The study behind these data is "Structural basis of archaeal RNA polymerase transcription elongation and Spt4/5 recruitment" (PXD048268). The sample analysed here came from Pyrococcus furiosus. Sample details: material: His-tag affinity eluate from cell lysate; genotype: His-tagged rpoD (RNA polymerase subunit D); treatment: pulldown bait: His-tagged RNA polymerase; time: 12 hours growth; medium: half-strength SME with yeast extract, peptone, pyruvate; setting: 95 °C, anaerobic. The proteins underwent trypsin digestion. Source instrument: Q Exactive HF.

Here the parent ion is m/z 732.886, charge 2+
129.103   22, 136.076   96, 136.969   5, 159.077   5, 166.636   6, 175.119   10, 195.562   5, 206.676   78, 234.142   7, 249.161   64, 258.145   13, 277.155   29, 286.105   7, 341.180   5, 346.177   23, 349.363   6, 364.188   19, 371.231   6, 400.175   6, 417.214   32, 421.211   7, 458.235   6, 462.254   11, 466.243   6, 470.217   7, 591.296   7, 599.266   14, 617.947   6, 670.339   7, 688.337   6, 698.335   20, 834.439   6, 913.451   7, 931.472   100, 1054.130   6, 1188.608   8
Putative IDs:
1. YLSAVPGSVEEVSK | very likely
Theoretical neutral mass: 1463.7508 Da
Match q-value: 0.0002
From protein: Oxidative cyclase (PF0041, Q8U4N9)
Location: 94-107
Order not shown by the fragments: Y1-L2, A4-V5, P6-V9, E11-V12, S13-K14
Fragment assignments: y2 234.142; y4 462.254; y5 591.296; y9 931.472; y9++ 466.243; y12 1188.608; b2 277.155; b3 364.188; y1-H2O 129.103; y9-H2O 913.451; b3-H2O 346.177; b4-H2O 417.214; a2 249.161; internal SA 159.077; internal SAV 258.145; internal VPGS 341.180; internal LSAV 371.231; internal PGSVEE 599.266; imm Y 136.076